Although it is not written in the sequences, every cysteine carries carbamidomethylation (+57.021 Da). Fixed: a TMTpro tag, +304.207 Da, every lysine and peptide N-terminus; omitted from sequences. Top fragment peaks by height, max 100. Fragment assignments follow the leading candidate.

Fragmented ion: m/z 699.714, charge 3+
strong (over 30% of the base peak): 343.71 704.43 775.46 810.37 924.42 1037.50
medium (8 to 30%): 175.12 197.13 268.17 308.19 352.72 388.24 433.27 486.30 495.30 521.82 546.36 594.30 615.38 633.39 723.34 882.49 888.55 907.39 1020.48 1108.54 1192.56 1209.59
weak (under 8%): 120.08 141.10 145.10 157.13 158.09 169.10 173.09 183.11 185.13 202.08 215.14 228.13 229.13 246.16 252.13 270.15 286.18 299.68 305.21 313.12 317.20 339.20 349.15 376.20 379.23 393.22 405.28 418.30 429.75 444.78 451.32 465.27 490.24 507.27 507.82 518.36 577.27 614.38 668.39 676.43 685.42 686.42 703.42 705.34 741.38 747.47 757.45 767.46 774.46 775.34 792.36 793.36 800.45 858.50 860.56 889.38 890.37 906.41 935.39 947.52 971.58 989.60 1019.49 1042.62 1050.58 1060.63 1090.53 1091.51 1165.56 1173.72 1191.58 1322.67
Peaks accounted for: y1 +R = 175.12, y2 +A = 246.16, y3 +F = 393.22, y4 +N = 507.27, y5 +S = 594.30, y6 +E = 723.34, y7 +S = 810.37, y8 +N = 924.42, y9 +L = 1037.50, y10 +A = 1108.54, y11 +T = 1209.59, y12 +I = 1322.67, b1 +Q = 433.27, b2 +L = 546.36, b3 +S = 633.39, b4 +A = 704.43, b5 +A = 775.46, b6 +I = 888.55, b7 +T = 989.60, b8 +A = 1060.63, b9 +L = 1173.72, y1-NH3 = 158.09, y2-NH3 = 229.13, y3-NH3 = 376.20, y4-NH3 = 490.24, y5-NH3 = 577.27, y6-H2O = 705.34, y7-H2O = 792.36, y7-NH3 = 793.36, y8-H2O = 906.41, y8-NH3 = 907.39, y9-H2O = 1019.49, y9-NH3 = 1020.48, y10-H2O = 1090.53, y10-NH3 = 1091.51, y11-H2O = 1191.58, y11-NH3 = 1192.56, b3-H2O = 615.38, b4-H2O = 686.42, b5-H2O = 757.45, b7-H2O = 971.58, b8-H2O = 1042.62, a1 = 405.28, a2 = 518.36, a4 = 676.43, a5 = 747.47, a6 = 860.56, internal TA-CO = 145.10, internal AI-CO = 157.13, internal TA = 173.09, internal AI = 185.13, internal IT-H2O = 197.13, internal NS = 202.08, internal IT = 215.14, internal LN = 228.13, internal AIT-H2O = 268.17, internal AIT = 286.18, internal SNF = 349.15, immonium F = 120.08, whole tag = 305.21
ID: QLSAAITALNSESNFAR (confidence 99%)
Modifications: only the fixed ones | Elemental formula: C84[13C]7H150N24[15N]2O30 | Intensity explained: 76% | Measured neutral mass: 2096.120 Da | Peptide ends: one end was not made by the enzyme

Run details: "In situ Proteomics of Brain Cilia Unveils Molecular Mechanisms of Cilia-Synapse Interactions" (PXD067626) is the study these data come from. The sample was prepared from Mus musculus. The sample: extract: streptavidin-enriched biotinylated proteins; fraction: fraction 8. Digestion enzyme: trypsin. The experiment used HCD for fragmentation.